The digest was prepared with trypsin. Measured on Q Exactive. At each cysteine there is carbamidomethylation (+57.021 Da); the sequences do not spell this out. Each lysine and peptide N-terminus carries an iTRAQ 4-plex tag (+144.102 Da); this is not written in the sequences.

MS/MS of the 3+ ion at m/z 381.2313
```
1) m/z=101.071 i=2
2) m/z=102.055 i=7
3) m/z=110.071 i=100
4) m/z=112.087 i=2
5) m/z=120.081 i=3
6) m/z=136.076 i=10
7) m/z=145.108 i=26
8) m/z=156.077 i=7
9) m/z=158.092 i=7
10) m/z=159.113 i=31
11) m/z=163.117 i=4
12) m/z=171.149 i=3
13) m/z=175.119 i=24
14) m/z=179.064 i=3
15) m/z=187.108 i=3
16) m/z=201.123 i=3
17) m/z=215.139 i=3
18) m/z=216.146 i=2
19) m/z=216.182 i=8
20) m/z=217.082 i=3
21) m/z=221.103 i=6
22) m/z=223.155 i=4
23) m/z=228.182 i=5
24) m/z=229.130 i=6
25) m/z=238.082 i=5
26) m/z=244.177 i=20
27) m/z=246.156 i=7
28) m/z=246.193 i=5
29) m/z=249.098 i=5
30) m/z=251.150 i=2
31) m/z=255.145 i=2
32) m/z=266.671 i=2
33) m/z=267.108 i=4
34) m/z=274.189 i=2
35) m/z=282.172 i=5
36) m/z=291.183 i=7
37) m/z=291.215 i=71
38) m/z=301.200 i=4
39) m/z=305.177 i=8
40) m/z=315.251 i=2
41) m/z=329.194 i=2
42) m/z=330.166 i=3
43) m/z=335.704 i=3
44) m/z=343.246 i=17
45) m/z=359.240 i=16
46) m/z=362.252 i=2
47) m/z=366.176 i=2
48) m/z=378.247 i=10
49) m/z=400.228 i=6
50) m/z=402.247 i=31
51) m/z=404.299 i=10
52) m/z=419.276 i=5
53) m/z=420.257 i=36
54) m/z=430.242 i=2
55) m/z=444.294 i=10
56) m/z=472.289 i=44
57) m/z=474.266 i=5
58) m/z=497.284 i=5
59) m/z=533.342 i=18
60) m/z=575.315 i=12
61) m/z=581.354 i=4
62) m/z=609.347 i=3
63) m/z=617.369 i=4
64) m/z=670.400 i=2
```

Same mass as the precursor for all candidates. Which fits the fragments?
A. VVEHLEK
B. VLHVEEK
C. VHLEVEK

A: VVEHLEK.

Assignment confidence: 0.99
Peak identities: E immonium (102.055) | H immonium (110.071) | tag ion (145.108) | a1 (216.182) | int HL-CO (223.155) | b1 (244.177) | int EH-H2O (249.098) | int HL (251.150) | int EH (267.108) | y1-NH3 (274.189) | y1 (291.215) | b4^2+ (305.177) | a2 (315.251) | y4^2+ (335.704) | b2 (343.246) | int VEH (366.176) | y5^2+ (400.228) | y2-H2O (402.247) | y2 (420.257) | a3 (444.294) | b3 (472.289) | y3 (533.342) | a4 (581.354) | b4 (609.347) | y4 (670.400)